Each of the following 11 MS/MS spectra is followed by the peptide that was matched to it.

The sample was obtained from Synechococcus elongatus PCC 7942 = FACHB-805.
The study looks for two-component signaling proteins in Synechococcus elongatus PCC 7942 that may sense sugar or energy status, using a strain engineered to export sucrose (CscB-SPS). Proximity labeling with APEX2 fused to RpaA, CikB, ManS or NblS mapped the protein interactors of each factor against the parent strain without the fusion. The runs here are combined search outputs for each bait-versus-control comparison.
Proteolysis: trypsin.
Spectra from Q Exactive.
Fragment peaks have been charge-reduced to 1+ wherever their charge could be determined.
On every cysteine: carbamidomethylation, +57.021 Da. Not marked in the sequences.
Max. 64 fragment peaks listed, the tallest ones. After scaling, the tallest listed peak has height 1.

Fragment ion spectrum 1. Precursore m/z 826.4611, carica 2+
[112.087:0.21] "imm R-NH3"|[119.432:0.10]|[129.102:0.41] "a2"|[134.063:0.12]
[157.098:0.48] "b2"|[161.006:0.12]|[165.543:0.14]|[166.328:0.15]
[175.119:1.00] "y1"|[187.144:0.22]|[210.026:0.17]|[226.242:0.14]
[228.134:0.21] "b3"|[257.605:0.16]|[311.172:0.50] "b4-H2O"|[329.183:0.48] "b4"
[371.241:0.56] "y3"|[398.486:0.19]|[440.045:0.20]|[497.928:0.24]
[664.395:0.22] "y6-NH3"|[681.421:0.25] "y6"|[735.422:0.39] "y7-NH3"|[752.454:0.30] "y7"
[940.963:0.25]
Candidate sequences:
1) GVATIDTIEAPGRPVR (fairly confident)

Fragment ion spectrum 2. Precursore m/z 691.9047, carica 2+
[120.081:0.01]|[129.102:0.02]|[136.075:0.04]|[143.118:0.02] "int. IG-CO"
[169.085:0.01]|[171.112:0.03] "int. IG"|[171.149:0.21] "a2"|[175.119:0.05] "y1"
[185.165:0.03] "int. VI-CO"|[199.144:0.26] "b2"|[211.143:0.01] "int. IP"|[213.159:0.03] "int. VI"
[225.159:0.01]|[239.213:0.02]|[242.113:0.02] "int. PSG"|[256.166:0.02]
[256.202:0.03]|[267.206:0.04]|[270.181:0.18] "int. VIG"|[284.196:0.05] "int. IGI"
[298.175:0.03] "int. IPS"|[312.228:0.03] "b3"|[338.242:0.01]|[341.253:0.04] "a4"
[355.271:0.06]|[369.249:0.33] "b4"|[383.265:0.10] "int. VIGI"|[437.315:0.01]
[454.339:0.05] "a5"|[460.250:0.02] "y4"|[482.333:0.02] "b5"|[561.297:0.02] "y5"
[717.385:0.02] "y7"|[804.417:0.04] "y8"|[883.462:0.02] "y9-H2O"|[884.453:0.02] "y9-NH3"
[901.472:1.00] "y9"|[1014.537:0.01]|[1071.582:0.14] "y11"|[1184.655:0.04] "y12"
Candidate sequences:
1) VVIGIPSGVTGVER (confident)

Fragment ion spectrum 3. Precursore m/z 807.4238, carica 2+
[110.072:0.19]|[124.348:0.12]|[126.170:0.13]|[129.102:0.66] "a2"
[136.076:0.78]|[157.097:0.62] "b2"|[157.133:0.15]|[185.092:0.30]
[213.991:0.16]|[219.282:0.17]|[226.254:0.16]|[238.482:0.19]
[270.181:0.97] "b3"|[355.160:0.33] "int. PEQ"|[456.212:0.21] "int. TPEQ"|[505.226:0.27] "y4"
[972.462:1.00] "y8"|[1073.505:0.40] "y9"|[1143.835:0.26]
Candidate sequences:
1) GVLASLTPEQINEDK (fairly confident)

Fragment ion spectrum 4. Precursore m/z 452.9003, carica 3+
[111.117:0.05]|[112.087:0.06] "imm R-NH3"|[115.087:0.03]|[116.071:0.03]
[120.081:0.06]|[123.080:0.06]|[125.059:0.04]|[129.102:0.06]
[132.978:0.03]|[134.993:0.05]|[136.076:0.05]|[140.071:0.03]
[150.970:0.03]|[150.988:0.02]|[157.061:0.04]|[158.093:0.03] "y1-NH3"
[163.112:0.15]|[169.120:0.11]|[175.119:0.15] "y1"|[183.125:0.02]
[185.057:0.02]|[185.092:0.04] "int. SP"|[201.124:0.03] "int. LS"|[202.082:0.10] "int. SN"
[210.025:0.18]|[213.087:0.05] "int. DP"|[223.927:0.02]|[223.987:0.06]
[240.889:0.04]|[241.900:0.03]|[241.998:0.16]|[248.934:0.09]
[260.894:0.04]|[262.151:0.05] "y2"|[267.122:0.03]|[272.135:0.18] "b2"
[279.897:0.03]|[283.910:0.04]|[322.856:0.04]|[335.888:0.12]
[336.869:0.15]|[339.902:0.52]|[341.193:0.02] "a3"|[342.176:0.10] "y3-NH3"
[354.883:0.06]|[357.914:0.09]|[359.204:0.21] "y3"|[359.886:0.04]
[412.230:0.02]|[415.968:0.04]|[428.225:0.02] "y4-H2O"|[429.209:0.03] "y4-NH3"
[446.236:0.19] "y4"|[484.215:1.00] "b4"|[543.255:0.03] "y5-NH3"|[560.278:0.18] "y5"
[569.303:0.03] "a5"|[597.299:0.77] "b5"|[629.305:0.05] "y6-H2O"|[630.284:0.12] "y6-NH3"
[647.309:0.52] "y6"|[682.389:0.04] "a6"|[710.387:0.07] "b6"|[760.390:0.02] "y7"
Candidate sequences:
1) RDPDLLSNSPSR (confident)

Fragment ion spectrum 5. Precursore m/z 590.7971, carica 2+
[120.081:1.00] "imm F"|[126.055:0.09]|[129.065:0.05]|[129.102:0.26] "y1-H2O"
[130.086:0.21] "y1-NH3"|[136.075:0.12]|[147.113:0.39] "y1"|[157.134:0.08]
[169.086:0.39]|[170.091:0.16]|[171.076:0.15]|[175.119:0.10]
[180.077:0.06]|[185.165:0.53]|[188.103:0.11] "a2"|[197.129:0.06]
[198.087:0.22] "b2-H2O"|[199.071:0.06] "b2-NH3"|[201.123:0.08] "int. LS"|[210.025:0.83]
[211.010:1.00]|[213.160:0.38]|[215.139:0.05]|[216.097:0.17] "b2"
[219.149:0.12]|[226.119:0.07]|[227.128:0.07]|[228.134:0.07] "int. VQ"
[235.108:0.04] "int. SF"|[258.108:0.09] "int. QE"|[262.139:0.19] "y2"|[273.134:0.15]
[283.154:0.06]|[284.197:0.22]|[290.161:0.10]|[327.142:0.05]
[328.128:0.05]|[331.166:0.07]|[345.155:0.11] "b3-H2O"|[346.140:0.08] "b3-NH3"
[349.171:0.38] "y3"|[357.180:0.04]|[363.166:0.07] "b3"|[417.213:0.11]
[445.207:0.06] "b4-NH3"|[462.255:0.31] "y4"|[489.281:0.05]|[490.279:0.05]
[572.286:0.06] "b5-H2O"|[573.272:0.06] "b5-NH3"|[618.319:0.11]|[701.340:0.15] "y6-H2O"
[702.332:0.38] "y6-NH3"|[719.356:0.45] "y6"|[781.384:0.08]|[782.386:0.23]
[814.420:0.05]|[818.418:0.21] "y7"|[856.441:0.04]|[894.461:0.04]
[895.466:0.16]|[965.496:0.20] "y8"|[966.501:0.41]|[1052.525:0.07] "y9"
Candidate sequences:
1) QSFVQELSDK (confident)

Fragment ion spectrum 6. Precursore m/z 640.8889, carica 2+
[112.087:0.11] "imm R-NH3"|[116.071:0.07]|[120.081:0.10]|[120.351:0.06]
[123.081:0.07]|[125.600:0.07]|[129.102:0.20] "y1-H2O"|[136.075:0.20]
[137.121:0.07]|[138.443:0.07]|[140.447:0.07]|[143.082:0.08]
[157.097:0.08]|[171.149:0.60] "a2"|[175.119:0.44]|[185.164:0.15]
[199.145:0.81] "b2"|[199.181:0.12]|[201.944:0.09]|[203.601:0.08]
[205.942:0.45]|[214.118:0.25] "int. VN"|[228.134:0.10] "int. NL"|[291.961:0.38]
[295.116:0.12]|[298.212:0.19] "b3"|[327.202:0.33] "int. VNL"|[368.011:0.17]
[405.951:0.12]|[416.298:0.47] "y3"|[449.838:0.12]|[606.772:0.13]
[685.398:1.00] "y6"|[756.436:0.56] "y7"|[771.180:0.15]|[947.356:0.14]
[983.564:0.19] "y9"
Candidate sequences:
1) VVVNLAPGDLRK (fairly confident)

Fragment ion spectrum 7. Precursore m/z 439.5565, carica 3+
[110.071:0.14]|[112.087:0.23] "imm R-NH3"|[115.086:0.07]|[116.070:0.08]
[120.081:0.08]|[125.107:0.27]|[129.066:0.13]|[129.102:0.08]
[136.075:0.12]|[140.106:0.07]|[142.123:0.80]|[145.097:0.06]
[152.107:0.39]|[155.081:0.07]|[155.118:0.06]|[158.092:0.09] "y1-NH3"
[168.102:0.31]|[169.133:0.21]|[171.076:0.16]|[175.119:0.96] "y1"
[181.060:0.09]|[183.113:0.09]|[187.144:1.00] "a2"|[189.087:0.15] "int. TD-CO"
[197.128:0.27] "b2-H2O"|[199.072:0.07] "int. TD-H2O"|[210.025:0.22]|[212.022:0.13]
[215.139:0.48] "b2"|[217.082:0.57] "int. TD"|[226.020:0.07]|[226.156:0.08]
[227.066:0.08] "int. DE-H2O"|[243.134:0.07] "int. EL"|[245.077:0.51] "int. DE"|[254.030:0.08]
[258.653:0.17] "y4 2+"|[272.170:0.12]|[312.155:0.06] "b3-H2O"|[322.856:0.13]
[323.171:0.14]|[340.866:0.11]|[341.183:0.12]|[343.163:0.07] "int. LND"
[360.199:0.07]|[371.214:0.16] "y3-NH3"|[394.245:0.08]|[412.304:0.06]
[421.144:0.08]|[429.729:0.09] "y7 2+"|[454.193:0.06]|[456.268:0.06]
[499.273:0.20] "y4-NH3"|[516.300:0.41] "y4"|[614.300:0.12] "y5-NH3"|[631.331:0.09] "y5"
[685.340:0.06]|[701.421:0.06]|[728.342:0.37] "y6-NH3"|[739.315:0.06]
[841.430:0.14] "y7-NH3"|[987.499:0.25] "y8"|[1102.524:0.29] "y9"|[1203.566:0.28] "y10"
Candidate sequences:
1) LTDELNDQGRR (confident)

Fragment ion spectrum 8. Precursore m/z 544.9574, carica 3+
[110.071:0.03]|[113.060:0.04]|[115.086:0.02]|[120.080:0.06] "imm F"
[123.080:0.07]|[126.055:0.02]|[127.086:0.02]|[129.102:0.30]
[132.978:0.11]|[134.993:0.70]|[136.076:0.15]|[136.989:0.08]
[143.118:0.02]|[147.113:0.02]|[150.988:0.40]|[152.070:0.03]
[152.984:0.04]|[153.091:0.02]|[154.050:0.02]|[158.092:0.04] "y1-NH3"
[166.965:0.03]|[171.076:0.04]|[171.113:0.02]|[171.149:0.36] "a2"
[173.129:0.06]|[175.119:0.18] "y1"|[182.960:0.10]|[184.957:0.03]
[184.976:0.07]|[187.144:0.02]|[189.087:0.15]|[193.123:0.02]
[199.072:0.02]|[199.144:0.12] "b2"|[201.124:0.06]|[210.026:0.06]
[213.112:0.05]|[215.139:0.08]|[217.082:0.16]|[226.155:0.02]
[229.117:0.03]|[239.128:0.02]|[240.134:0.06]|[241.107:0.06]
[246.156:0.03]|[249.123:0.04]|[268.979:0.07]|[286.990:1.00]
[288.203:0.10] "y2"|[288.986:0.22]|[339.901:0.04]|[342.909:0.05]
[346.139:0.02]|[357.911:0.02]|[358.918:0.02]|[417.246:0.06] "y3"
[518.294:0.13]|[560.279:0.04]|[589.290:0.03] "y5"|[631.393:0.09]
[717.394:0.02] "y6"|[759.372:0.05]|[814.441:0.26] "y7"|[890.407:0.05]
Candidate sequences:
1) VVEFSEKPKGDELR (confident)

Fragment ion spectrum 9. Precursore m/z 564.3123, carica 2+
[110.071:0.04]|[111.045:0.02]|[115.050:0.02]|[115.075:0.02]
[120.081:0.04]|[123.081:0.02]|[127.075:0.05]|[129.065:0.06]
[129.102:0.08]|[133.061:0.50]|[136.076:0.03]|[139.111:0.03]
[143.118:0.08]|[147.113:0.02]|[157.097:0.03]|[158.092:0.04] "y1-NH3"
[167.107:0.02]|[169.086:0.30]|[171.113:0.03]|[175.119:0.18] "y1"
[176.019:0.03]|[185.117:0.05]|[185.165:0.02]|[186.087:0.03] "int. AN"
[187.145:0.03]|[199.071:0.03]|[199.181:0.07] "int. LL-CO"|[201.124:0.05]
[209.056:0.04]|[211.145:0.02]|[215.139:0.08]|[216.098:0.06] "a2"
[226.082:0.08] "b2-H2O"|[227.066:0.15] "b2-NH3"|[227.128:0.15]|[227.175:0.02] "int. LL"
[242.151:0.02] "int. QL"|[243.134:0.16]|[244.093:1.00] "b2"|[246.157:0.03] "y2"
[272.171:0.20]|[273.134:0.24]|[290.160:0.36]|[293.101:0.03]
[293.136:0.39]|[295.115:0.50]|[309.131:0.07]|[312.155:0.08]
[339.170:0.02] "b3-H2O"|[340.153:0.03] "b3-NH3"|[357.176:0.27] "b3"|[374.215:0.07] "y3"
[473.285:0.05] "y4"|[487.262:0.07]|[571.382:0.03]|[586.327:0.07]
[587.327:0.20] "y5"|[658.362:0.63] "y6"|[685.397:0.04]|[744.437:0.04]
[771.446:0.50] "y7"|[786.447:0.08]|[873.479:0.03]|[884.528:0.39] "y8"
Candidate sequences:
1) DQLLANVQAR (confident)

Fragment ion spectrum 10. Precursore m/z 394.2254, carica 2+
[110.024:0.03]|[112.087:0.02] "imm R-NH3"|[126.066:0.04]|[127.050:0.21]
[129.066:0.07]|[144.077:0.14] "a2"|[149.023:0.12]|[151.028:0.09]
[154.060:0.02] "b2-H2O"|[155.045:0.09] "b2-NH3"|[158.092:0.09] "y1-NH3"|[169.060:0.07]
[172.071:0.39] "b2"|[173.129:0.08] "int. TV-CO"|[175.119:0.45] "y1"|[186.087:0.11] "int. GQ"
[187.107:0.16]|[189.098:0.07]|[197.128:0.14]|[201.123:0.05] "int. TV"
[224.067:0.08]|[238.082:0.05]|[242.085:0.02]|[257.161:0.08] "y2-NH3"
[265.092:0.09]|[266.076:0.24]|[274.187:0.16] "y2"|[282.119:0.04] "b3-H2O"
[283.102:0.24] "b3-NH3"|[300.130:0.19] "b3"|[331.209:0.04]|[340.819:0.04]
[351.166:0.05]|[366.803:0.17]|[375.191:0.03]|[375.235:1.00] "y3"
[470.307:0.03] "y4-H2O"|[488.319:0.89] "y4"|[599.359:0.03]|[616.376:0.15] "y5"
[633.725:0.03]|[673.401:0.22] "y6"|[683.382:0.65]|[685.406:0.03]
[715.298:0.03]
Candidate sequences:
1) NGQITVR (confident)

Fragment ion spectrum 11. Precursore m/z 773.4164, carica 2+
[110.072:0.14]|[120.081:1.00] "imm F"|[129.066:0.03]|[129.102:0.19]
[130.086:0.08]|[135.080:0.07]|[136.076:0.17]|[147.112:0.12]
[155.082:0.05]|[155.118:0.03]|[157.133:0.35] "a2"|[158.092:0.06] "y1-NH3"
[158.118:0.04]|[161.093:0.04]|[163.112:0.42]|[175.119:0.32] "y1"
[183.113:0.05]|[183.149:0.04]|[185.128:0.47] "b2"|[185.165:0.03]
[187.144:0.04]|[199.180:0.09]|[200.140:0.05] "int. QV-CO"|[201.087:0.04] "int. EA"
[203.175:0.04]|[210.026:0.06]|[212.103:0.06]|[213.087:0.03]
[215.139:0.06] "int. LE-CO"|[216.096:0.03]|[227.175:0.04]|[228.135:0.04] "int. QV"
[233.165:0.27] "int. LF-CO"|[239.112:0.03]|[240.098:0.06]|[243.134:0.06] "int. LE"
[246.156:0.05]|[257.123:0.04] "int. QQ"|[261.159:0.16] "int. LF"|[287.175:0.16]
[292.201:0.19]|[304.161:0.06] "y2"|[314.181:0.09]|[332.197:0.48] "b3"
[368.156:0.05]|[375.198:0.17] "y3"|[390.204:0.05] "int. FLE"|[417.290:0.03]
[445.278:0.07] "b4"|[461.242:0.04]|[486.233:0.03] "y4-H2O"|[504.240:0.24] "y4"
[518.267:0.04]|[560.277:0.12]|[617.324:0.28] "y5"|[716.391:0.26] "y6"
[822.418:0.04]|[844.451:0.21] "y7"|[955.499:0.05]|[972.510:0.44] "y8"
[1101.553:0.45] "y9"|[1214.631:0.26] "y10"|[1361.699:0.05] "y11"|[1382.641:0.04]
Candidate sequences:
1) ALFLEQQVIEAER (confident)